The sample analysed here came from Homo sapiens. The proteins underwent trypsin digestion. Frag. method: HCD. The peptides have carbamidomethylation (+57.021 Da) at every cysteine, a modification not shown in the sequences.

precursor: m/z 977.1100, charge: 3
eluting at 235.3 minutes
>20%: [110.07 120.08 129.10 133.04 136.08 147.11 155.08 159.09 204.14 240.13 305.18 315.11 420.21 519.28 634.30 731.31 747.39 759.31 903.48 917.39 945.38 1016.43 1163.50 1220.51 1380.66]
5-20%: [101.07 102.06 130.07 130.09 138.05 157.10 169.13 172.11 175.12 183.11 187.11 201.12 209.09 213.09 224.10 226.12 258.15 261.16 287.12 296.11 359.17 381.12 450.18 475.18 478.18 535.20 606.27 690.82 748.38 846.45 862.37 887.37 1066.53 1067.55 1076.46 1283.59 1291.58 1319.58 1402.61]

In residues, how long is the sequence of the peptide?
It has 26 residues.

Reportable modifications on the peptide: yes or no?
Yes. Modification list: cyclisation to pyroglutamate on the N-terminus.

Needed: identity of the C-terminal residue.
K, lysine.

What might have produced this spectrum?
[Gln->pyro-Glu]-QESFFHWAFGVTEPGCYGVIDVDTGK
Reliability: very high
Could also be: none close

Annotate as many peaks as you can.
147.11 = y1; 204.14 = y2; 305.18 = y3; 420.21 = y4; 519.28 = y5; 634.30 = y6; 747.39 = y7; 846.45 = y8; 903.48 = y9; 1066.53 = y10; 1283.59 = y12; 1380.66 = y13; 690.82 = y13++; 475.18 = b4; 759.31 = b6; 945.38 = b7; 1016.43 = b8; 1163.50 = b9; 1220.51 = b10; 1319.58 = b11; 129.10 = y1-H2O; 130.09 = y1-NH3; 187.11 = y2-NH3; 1402.61 = b12-H2O; 213.09 = a2; 731.31 = a6; 917.39 = a7; 155.08 = int(PG); 157.10 = int(GV); 183.11 = int(VT-H2O); 201.12 = int(VT); 240.13 = int(GVT-H2O); 258.15 = int(GVT); 315.11 = int(PGC); 381.12 = int(GCY); 478.18 = int(PGCY); 535.20 = int(PGCYG); 101.07 = immonium Q; 102.06 = immonium E; 110.07 = immonium H; 120.08 = immonium F; 133.04 = immonium C(cam); 136.08 = immonium Y; 159.09 = immonium W

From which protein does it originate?
Xaa-Pro dipeptidase (PEPD, P12955), residues 67 to 92.

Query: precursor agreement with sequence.
Theoretical m/z 977.1094; mass error +0.6 ppm.

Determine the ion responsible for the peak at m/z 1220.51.
m/z 1220.51, ion b10, the first 10 residues (QESFFHWAFG), charge 1+.